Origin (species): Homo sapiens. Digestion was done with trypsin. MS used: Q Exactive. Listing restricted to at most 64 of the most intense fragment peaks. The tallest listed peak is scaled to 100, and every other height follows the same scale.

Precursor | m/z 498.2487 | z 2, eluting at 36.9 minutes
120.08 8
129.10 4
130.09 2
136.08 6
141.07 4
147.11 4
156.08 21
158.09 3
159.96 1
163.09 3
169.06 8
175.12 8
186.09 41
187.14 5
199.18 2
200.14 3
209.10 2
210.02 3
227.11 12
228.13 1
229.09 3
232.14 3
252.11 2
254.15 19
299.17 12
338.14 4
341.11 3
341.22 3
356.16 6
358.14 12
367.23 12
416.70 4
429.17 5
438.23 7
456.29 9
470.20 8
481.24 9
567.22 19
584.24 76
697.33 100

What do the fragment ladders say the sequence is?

Precursor record: m/z 498.2487 | charge 2+ | neutral mass 994.483 Da.

y series, read from the C-terminus, beginning at water plus a proton (19.018):
y1 156.08: +137.06 = H
y2 227.11: +71.03 = A
y3 356.16: +129.05 = E
y4 470.20: +114.04 = N
y5 584.24: +114.04 = N
y6 697.33: +113.09 = L/I
Step from the last y ion to MH+: 298.16 = a gap that this step does not resolve

Reading the b ions from the N-terminus, with a proton (1.007) as the start:
b2 186.09: +185.08 = possibly A + N, or G + Q
b3 299.17: +113.08 = L/I

Combined: <185.08>LLNNEAH. These steps give only the mass of each gap. Read L as L or I.

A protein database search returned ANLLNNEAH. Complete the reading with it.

185.08 Da is AN, whose residues add up to 185.080.
Whole peptide: calculated 994.483 Da, measured 994.483.

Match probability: 0.99
Assigned peaks: 697.33 y6 | 584.24 y5 | 186.09 b2 | 156.08 y1 | 567.22 y5-NH3 | 358.14 NNE internal | 227.11 y2 | 299.17 b3 | 470.20 y4 | 169.06 b2-NH3 | 356.16 y3 | 429.17 NNEA internal | 338.14 y3-H2O | 229.09 NN internal | 341.22 NLL internal | 200.14 NL-CO internal | 158.09 a2 | 209.10 y2-H2O | 228.13 NL internal